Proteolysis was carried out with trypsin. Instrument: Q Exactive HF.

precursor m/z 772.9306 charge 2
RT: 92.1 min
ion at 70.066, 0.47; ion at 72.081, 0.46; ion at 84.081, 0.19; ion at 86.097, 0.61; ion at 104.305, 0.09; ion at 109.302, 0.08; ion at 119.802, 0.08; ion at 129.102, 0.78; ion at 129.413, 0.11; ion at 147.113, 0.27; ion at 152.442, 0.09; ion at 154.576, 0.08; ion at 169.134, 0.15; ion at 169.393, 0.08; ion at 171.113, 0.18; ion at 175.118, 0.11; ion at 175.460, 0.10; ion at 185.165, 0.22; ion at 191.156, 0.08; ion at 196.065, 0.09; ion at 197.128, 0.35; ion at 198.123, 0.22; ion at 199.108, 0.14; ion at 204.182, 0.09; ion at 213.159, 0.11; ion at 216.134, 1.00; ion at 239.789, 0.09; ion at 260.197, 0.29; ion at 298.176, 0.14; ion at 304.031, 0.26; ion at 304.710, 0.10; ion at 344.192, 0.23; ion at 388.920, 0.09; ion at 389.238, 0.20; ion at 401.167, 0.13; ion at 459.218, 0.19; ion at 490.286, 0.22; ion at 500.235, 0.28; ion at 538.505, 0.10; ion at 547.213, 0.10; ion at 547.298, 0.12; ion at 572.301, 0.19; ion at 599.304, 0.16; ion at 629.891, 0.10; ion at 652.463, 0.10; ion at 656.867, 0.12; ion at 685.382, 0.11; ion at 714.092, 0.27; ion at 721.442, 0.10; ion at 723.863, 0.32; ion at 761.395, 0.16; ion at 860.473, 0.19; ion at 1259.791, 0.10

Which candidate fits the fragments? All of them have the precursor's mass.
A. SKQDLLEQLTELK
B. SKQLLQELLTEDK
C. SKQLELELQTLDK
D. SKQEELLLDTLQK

Best fit: A
Matched fragment ions of the b and y series: 10 for A, 3 for B, 3 for C and 3 for D.

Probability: 99%
Ions assigned:
m/z 147.113: y1
m/z 260.197: y2
m/z 389.238: y3
m/z 490.286: y4
m/z 860.473: y7
m/z 216.134: b2
m/z 344.192: b3
m/z 459.218: b4
m/z 572.301: b5
m/z 685.382: b6
m/z 129.102: y1-18
m/z 198.123: b2-18
m/z 199.108: b2-17
m/z 84.081: K-17 immonium
m/z 86.097: L/I immonium
Probable second peptide in the scan: VPTSDVSVVDLVC[Carbamidomethyl]R (2+, m/z 773.40): y1 175.118, b2 197.128, b3 298.176, b5 500.235, y4 547.298, b6 599.304, y6 761.395